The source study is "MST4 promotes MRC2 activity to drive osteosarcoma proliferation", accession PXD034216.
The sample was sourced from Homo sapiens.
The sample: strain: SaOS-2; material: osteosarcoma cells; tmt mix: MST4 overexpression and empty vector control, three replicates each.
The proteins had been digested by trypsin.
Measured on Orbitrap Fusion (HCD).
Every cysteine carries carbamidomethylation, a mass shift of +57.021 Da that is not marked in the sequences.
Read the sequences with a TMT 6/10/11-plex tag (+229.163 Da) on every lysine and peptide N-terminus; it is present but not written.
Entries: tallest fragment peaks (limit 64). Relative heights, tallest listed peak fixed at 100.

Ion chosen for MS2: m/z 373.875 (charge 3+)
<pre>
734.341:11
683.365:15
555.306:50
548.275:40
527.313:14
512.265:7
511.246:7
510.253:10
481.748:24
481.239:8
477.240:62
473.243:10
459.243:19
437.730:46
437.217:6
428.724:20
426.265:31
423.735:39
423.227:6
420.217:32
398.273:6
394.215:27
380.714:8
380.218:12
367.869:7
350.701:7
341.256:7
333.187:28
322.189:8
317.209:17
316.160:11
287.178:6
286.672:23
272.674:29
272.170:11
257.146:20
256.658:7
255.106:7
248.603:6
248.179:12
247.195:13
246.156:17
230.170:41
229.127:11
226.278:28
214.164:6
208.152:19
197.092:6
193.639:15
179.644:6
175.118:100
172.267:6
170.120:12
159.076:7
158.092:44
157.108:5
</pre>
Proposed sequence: RGEAGSSAR
Probability correct: 99%
Modified residues: only the fixed ones
Molecular formula: C41[13C]4H79N16[15N]O16
Calculated mass: 1118.5995 Da
Intensity explained: 62%
Bond coverage: 7 of 8
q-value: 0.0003
Source protein: Ribosome biogenesis protein SLX9 homolog (SLX9, Q9NSI2)
Residues: 79-87
Species: Homo sapiens
Order taken from the database: G2-E3
Fragment assignments:
mz,ion
175.118,y1
246.156,y2
333.187,y3
420.217,y4
477.240,y5
548.275,y6
734.341,y8
193.639,b1 2+
286.672,b3 2+
322.189,b4 2+
350.701,b5 2+
394.215,b6 2+
437.730,b7 2+
157.108,y1-H2O
158.092,y1-NH3
229.127,y2-NH3
316.160,y3-NH3
426.265,b2-NH3
555.306,b3-NH3
683.365,b5-NH3
428.724,b7-H2O 2+
367.869,precursor-H2O 3+
159.076,int SA
230.170,tag ion